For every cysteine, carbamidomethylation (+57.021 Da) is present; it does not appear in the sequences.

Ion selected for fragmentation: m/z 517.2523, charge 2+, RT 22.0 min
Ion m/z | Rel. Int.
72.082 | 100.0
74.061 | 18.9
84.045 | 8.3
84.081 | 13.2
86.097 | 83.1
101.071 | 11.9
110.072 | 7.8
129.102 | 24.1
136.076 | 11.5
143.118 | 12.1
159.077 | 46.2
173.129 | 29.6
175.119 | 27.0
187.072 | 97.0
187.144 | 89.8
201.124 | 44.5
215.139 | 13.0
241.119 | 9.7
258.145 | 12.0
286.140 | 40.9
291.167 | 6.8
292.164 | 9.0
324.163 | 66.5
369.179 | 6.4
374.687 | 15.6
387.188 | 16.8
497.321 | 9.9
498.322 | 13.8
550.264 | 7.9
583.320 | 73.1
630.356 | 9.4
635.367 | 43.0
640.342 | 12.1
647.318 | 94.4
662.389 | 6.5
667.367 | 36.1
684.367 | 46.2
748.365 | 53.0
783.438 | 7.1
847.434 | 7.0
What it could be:
  DAVTPEM[Oxidation]VR 0.99
PTMs: oxidation on M7
Monoisotopic mass: 1032.4910 Da
Measured neutral mass: 1032.490 Da
Order not fixed by the main ion series: D1-A2, E6-V8
What each peak is: {"imm V": 72.082, "b2+": 187.072, "y5+": 647.318, "y5-CH4SO+": 583.320, "y5++": 324.163, "y6+": 748.365, "y6-CH4SO+": 684.367, "a2+": 159.077, "internal VT": 201.124, "b3+": 286.140, "internal VT-CO": 173.129, "y1+": 175.119, "imm T": 74.061, "b4+": 387.188, "y6++": 374.687, "a3+": 258.145, "y5-CH4SO++": 292.164, "imm E-H2O": 84.045, "y4+": 550.264, "y7-CH4SO+": 783.438, "y7+": 847.434, "b4-H2O+": 369.179}

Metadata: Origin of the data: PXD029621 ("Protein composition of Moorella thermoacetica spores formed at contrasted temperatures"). This sample is of Moorella thermoacetica ATCC 39073 origin. Sample details: strain: ATCC 39073; material: spores; treatment: sporulation at 55 °C; medium: meat liver agar; extract: total spore protein extract. The proteins were cleaved with trypsin. The instrument was Exactive Plus, and the fragmentation method was HCD.